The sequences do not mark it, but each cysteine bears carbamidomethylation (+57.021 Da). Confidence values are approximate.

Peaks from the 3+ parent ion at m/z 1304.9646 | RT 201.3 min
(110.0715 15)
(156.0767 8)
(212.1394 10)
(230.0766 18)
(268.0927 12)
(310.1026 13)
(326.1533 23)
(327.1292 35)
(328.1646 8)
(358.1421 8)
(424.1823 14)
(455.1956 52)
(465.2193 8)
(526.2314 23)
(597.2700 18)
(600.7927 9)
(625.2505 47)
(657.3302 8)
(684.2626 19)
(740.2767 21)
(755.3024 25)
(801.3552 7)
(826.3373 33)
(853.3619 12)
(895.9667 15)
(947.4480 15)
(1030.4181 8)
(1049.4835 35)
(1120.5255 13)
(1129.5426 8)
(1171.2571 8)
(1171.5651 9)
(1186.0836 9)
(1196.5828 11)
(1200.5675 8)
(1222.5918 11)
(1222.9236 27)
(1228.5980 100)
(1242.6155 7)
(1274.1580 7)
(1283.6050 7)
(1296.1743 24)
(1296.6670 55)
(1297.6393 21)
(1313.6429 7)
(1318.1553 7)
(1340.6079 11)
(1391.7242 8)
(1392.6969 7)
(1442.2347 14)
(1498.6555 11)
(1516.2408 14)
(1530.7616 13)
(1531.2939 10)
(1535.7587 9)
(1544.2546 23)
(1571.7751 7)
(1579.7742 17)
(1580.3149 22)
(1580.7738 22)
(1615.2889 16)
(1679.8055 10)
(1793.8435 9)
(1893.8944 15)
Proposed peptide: NDPPMEAAGFTAQVIILNHPGQISAGYAPVLDCHTAH
P(correct): 0.99
Other contenders: n/a
Modified residues: only the fixed ones
Calculated monoisotopic mass: 3911.8723 Da
Mass error: -0.1 ppm
Matched intensity: 58%
Cleavages seen: 22 of 36
Source protein: Elongation factor 1-alpha 1 (EEF1A1, P68104)
Location: 331-367
Observed mass: 3911.872 Da
Order not shown by the fragments: N1-D2, M5-E6, G9-F10, A12-V14, L17-H19, P20-I23, S24-A25, G26-Y27, P29-V30, T35-A36
Fragment matches: 156.0767 -> y1; 328.1646 -> y3; 465.2193 -> y4; 625.2505 -> y5; 740.2767 -> y6; 853.3619 -> y7; 1049.4835 -> y9; 1120.5255 -> y10; 1340.6079 -> y12; 1498.6555 -> y14; 1893.8944 -> y18; 947.4480 -> y18 2+; 1129.5426 -> y21 2+; 1186.0836 -> y22 2+; 1242.6155 -> y23 2+; 1391.7242 -> y26 2+; 1442.2347 -> y27 2+; 1544.2546 -> y29 2+; 1579.7742 -> y30 2+; 1615.2889 -> y31 2+; 230.0766 -> b2; 327.1292 -> b3; 424.1823 -> b4; 684.2626 -> b6; 755.3024 -> b7; 826.3373 -> b8; 1030.4181 -> b10; 1530.7616 -> b30 2+; 1535.7587 -> y29-NH3 2+; 310.1026 -> b3-NH3; 326.1533 -> int. PPM; 358.1421 -> int. PME; 455.1956 -> int. PPME; 526.2314 -> int. PPMEA; 597.2700 -> int. PPMEAA; 110.0715 -> imm H

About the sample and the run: Taxonomy: Homo sapiens. The peptide ions were fragmented by HCD.